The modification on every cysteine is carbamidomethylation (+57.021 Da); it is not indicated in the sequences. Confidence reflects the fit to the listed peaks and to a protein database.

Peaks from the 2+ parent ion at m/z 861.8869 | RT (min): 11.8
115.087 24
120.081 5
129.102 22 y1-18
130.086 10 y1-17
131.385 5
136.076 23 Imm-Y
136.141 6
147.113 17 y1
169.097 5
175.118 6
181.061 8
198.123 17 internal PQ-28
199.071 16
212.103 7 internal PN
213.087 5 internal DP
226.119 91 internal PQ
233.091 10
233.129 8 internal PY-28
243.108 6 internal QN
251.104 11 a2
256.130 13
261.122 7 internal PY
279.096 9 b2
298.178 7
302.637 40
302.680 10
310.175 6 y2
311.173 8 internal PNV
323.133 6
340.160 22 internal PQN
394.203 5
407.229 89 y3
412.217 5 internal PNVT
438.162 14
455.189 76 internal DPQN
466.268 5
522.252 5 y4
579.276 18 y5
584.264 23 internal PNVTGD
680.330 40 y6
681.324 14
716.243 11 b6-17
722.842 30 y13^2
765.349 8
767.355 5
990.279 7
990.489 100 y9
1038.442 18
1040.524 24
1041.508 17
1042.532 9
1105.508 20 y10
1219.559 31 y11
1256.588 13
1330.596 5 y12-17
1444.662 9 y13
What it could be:
  YDPQNDPNVTGDPYK: high
Elemental formula: C75H107N19O28
Bond coverage: 10 of 14
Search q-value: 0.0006

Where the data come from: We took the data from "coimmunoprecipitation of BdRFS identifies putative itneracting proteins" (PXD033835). The biological source of the sample is Brachypodium distachyon. Protein digestion was performed with trypsin. The peptide ions were fragmented by HCD; the mass spectrometer was Q Exactive HF.